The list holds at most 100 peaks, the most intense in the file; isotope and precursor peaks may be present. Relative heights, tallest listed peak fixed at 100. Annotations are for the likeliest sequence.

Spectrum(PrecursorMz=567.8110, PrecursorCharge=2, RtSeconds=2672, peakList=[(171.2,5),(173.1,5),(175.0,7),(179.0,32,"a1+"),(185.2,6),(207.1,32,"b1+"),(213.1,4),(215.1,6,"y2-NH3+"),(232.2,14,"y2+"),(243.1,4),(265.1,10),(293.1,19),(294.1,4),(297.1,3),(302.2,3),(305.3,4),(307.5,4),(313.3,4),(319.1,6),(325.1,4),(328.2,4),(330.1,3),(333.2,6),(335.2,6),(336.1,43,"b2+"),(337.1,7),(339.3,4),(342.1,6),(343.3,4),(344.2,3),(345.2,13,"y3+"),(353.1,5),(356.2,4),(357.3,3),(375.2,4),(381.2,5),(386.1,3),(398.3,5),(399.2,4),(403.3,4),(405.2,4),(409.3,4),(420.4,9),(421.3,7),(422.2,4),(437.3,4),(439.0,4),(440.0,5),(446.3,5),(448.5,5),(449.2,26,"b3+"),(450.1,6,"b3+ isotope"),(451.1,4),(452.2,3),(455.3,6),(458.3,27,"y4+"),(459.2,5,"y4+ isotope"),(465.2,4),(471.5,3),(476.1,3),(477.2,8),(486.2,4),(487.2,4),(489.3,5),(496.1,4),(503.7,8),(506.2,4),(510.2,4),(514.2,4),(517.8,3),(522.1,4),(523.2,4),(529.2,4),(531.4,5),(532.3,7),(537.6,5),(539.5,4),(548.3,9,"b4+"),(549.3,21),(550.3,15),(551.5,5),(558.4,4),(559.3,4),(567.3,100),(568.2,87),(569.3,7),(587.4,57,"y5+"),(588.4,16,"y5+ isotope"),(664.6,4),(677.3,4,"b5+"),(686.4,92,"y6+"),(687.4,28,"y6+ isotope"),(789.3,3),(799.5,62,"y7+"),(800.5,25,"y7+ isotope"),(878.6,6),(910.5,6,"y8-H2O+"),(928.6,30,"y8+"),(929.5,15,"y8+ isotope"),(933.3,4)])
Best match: (+43.01)-YEIVELIGR (prob. 0.80)
Precursor neutral mass: 1133.607 Da

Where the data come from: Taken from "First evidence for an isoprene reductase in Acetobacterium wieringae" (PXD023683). Recorded for this sample: organism: enrichment culture (Acetobacterium wieringae and Comamonas sp.); material: cells; medium: H2/bicarbonate minimal medium; treatment: no isoprene; time: 10 days. The sample was digested using trypsin. Acquisition details: instrument Orbitrap Fusion Lumos, fragmentation HCD. Fragment m/z values are accurate only to about 0.5.